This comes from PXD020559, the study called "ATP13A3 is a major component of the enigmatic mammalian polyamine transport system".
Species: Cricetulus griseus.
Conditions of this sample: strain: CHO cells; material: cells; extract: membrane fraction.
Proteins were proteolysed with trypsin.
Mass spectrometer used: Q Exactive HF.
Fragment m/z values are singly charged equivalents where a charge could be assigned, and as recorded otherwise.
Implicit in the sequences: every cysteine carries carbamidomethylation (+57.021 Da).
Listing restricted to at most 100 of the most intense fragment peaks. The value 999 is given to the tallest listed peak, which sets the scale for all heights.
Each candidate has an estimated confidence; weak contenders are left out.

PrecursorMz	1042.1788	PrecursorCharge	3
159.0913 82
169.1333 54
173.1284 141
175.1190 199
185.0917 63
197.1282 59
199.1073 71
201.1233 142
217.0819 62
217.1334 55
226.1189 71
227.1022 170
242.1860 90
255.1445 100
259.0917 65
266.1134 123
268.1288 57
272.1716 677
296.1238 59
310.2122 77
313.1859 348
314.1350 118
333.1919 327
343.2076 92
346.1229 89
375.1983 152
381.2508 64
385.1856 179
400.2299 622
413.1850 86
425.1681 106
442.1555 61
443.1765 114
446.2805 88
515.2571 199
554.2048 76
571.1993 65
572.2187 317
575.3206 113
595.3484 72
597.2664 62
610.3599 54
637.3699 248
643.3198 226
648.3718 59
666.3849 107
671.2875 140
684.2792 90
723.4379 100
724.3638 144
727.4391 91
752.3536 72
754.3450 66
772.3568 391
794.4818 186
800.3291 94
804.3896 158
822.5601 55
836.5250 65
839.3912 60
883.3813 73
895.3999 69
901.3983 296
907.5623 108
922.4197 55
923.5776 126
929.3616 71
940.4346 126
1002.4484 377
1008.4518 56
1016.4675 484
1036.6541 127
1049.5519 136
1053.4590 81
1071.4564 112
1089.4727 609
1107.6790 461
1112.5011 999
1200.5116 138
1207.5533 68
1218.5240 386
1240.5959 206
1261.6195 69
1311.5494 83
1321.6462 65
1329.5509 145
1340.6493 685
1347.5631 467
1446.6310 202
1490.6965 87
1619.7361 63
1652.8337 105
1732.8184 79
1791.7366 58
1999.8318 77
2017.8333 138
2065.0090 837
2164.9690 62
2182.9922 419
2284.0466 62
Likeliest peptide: SILKPSTPVLAPESEEVEESTEEQDGAPR, probability 99%
Mass error: +1.6 ppm; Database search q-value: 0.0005
Interpreted peaks: 173.1284 (a2) | 175.1190 (y1) | 201.1233 (b2) | 226.1189 (internal GAP) | 255.1445 (y2-NH3) | 272.1716 (y2) | 296.1238 (internal PES-H2O) | 310.2122 (internal PVL) | 313.1859 (internal KPS) | 314.1350 (internal PES) | 343.2076 (y3) | 346.1229 (internal ESE) | 381.2508 (internal PVLA) | 400.2299 (y4) | 443.1765 (internal PESE) | 515.2571 (y5) | 572.2187 (internal PESEE) | 595.3484 (internal PSTPVL) | 643.3198 (y6) | 671.2875 (internal PESEEV) | 727.4391 (b7) | 754.3450 (y7-H2O) | 772.3568 (y7) | 883.3813 (y8-H2O) | 901.3983 (y8) | 1002.4484 (y9) | 1071.4564 (y10-H2O) | 1089.4727 (y10) | 1107.6790 (b11) | 1200.5116 (y11-H2O) | 1218.5240 (y11) | 1329.5509 (y12-H2O) | 1347.5631 (y12) | 1446.6310 (y13) | 1791.7366 (y16) | 1999.8318 (y18-H2O) | 2017.8333 (y18)